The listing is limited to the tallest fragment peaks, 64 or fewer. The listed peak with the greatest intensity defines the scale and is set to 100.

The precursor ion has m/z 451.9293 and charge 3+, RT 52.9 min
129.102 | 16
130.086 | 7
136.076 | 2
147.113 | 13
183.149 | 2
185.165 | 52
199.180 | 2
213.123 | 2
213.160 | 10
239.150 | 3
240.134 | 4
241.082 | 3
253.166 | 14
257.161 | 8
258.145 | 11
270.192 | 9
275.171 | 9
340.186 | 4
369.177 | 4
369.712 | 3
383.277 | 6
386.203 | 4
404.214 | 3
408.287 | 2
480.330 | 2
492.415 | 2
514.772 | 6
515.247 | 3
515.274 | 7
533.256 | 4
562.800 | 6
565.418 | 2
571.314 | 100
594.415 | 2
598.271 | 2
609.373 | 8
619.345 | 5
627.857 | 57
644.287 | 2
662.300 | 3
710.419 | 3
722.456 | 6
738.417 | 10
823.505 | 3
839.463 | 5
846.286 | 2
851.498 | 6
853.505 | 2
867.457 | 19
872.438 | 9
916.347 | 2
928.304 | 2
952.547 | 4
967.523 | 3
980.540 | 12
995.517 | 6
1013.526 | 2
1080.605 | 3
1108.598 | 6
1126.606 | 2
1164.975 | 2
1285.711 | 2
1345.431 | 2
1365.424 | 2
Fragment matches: y1-H2O = 129.102, y1-NH3 = 130.086, y1 = 147.113, a2 = 185.165, b2 = 213.160, y2-H2O = 257.161, y2-NH3 = 258.145, internal-IR = 270.192, y2 = 275.171, internal-PIE = 340.186, internal-LIR = 383.277, y3-H2O = 386.203, y3 = 404.214, internal-LIRP = 480.330, y8(2+) = 514.772, y4-H2O = 515.247, y8(2+)+i = 515.274, y4 = 533.256, y9-NH3(2+) = 562.800, y9(2+) = 571.314, internal-PIEEE = 598.271, y10-NH3(2+) = 619.345, y10(2+) = 627.857, y5-H2O = 644.287, y5 = 662.300, y7 = 872.438
Sequence: VLIRPIEEEQK (firm, 99%)
Modifications: none | Chemical formula: C60H104N16O19 | Precursor error: -0.2 ppm | Share of listed intensity explained: 69% | Bonds covered: 9 of 10 | Protein: Uncharacterized protein (CHLRE_16g673729v5, A8J3C3) | Organism: Chlamydomonas reinhardtii | Stretches of unproven order: P5-I6

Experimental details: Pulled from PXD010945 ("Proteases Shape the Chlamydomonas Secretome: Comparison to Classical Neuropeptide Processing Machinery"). Species of origin: Chlamydomonas reinhardtii. Digestion enzyme: trypsin. Acquisition was done on Orbitrap Fusion.